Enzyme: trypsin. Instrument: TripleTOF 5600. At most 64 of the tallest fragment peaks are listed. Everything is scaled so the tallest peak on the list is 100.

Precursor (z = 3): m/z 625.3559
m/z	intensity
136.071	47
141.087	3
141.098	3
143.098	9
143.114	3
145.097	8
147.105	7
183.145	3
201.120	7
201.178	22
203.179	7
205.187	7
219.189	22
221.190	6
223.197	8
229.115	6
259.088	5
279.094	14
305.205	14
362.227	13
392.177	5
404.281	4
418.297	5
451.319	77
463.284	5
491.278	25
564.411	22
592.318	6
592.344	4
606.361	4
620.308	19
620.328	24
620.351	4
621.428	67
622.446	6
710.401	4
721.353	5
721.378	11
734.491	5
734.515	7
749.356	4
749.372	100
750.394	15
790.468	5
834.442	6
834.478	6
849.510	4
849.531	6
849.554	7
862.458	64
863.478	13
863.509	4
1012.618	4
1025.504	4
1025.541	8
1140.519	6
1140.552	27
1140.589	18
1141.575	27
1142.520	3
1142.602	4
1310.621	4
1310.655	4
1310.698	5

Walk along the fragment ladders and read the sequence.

Precursor neutral mass is 1873.046 Da (m/z 625.3559, charge state 3+).

From the C-terminus, the y series, with water plus one proton (19.018) as its origin:
y1 451.319: +432.301 = K(+304.21)
y2 564.411: +113.092 = L/I
y3 621.428: +57.017 = G
y4 734.515: +113.087 = L/I
y5 849.531: +115.016 = D
MH+ minus the last y ion: 1024.52 = an unresolved gap

b ions read from the N-terminal end; the starting point is a proton (1.007):
b1 362.227: +361.220 = G with the terminal +304.21
b2 491.278: +129.051 = E
b3 620.328: +129.050 = E
b4 749.356: +129.028 = E
b5 862.458: +113.102 = L/I
b6 1025.504: +163.046 = Y
b? 1310.655: +285.151 = a gap that may be E + R, or V + W (this step gives no order)
Beyond the last b ion, up to the whole peptide (MH+, less water): 545.39 = a gap that may be K(+304.21) + L/I (this step gives no order)

The peptide matched here is (+304.21)-GEEELYDLGLK(+304.21); its mass is calculated as 1873.029 Da. Telling L from I takes more than these masses.

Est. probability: 0.99
Fragment annotation:
362.227	b1+
451.319	y1+
463.284	a2+
491.278	b2+
564.411	y2+
592.318	a3+
620.328	b3+
621.428	y3+
734.515	y4+
749.356	b4+
849.531	y5+
862.458	b5+
1012.618	y6+
1025.504	b6+
1140.552	b7+
1310.655	b9+